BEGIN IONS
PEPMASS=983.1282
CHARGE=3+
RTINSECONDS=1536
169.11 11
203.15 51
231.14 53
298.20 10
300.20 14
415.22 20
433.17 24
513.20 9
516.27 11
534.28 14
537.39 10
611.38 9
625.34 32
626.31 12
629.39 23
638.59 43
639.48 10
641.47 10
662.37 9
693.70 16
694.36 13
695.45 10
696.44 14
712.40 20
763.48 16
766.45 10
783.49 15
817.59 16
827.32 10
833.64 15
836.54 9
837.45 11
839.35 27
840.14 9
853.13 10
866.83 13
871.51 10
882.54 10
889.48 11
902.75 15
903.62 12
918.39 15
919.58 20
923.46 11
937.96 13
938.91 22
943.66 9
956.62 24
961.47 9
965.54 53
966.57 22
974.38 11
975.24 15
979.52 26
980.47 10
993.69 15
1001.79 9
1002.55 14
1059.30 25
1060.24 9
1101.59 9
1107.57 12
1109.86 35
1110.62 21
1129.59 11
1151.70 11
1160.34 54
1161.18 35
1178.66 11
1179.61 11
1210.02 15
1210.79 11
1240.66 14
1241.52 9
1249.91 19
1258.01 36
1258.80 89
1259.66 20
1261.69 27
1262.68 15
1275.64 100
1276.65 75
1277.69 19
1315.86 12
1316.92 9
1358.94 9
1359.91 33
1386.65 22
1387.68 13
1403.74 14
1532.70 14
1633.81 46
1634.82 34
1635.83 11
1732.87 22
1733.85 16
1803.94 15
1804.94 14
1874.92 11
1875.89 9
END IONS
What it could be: {"TESDPVTTNQAAVTEQPAQSETKEEEK": "high"}
PTMs: none
Formula: C120H195N33O53
Calculated mass: 2946.3578 Da
Neutral mass: 2946.363 Da
Assigned peaks: y4 534.28; y5 662.37; y6 763.48; y8 979.52; y9 1107.57; y10 1178.66; y11 1275.64; y11²⁺ 638.59; y12 1403.74; y13 1532.70; y14 1633.81; y14²⁺ 817.59; y15 1732.87; y15²⁺ 866.83; y16 1803.94; y16²⁺ 902.75; y17 1874.92; y17²⁺ 937.96; y19²⁺ 1059.30; y20²⁺ 1109.86; y21²⁺ 1160.34; y23²⁺ 1258.01; y24²⁺ 1315.86; b2 231.14; b4 433.17; b6 629.39; y4-H2O 516.27; y8-H2O 961.47; y12-NH3 1386.65; b3-H2O 300.20; b4-H2O 415.22; b6-H2O 611.38; b7-H2O 712.40; a2 203.15; y8+i 980.47; y11+i 1276.65; y12-NH3+i 1387.68; y14+i 1634.82; y15+i 1733.85; y16+i 1804.94; y17+i 1875.89

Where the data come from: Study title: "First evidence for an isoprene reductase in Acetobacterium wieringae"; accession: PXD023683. Conditions of this sample: organism: enrichment culture (Acetobacterium wieringae and Comamonas sp.); material: cells; medium: H2/bicarbonate minimal medium; treatment: no isoprene; time: 10 days. Enzyme used for proteolysis: trypsin. MS2 spectra: HCD, acquired on Orbitrap Fusion Lumos. The fragment scans are low resolution (about ±0.5 m/z).